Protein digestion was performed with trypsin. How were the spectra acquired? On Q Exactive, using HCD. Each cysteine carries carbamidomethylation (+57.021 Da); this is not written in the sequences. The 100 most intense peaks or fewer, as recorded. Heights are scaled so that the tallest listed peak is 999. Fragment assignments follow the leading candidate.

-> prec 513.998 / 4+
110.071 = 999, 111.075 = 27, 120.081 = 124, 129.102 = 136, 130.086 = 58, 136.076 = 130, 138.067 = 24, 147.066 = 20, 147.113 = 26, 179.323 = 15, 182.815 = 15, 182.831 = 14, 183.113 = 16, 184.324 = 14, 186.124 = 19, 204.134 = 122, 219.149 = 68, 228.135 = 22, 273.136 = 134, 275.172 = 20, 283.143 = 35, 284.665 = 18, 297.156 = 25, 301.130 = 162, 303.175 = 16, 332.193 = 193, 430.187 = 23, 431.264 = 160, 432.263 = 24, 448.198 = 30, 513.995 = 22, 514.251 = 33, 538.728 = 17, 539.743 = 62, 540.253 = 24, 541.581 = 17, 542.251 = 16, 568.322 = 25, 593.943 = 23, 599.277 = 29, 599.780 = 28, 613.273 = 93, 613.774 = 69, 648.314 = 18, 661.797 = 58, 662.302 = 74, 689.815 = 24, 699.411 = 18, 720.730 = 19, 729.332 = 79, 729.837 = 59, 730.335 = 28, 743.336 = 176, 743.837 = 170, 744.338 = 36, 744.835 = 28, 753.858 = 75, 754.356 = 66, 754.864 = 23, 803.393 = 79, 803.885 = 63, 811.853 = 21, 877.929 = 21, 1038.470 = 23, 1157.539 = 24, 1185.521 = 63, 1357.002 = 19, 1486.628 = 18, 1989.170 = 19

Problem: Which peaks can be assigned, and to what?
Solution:
147.11: y1
204.13: y2
275.17: y3
332.19: y4
431.26: y5
568.32: y6
284.67: y6²⁺
753.86: y13²⁺
803.39: y14²⁺
301.13: b2
448.20: b3
539.74: b8²⁺
613.27: b9²⁺
661.80: b10²⁺
743.34: b11²⁺
811.85: b12²⁺
541.58: b12³⁺
129.10: y1-H2O
130.09: y1-NH3
186.12: y2-H2O
430.19: b3-H2O
273.14: a2
228.14: int. VGA
110.07: immonium H
120.08: immonium F
136.08: immonium Y
111.08: immonium H M+1
613.77: b9²⁺ M+1
662.30: b10²⁺ M+1
743.84: b11²⁺ M+1
744.34: b11²⁺ M+2
744.84: b11²⁺ M+3
754.36: y13²⁺ M+1
754.86: y13²⁺ M+2

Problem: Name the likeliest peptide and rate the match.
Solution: HYFVEMDRFPYHVGAGK (firm)